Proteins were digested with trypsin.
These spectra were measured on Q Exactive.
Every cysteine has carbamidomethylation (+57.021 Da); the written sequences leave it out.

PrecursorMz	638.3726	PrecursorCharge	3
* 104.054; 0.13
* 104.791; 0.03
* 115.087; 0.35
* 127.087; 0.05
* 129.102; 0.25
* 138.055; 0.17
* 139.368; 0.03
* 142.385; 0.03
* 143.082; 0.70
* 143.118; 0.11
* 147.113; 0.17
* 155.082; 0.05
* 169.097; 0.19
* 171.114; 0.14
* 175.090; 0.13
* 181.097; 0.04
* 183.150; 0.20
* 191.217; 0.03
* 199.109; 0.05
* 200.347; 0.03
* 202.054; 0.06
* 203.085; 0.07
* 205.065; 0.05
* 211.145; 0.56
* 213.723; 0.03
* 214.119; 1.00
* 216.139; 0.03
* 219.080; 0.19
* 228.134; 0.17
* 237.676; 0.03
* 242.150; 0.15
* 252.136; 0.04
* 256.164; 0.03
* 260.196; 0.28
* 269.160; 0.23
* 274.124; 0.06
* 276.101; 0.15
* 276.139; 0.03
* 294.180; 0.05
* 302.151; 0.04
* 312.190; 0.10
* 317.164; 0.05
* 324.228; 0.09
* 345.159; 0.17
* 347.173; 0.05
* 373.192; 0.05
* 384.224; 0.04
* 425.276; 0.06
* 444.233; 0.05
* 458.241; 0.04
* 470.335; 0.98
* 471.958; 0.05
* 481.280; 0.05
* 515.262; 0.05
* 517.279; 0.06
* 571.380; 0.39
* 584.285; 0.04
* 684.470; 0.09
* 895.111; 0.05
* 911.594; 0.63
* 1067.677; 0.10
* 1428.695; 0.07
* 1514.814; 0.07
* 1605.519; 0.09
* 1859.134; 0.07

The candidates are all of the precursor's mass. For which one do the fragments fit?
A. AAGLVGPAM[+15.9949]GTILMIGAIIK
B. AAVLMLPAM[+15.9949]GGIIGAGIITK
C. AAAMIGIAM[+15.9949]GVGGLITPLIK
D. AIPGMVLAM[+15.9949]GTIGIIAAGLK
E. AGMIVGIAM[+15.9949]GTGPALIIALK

Best fit: C
The b and y ions that match come to 3 for A, 3 for B, 12 for C, 2 for D and 3 for E.

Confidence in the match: very high
Ions assigned: 214.119 -> b3, 470.335 -> y4, 143.082 -> b2, 911.594 -> y9, 211.145 -> int PL, 571.380 -> y5, 115.087 -> a2, 260.196 -> y2, 129.102 -> y1-18, 183.150 -> int PL-28, 219.080 -> int AM[+15.9949], 228.134 -> int GGL, 345.159 -> b4, 147.113 -> y1, 276.101 -> int AM[+15.9949]G, 242.150 -> int GIA, 171.114 -> int IG, 104.054 -> imm(M), 175.090 -> int AM-28, 143.118 -> int IG-28, 312.190 -> int ITP, 1067.677 -> y11, 684.470 -> y6, 324.228 -> int PLI, 203.085 -> int AM, 425.276 -> int LITP, 274.124 -> int AAM, 515.262 -> b6, 373.192 -> int AMIG, 205.065 -> int M[+15.9949]G, 294.180 -> int ITP-18, 317.164 -> a4, 199.109 -> int TP, 181.097 -> int TP-18, 458.241 -> b5, 302.151 -> int MIG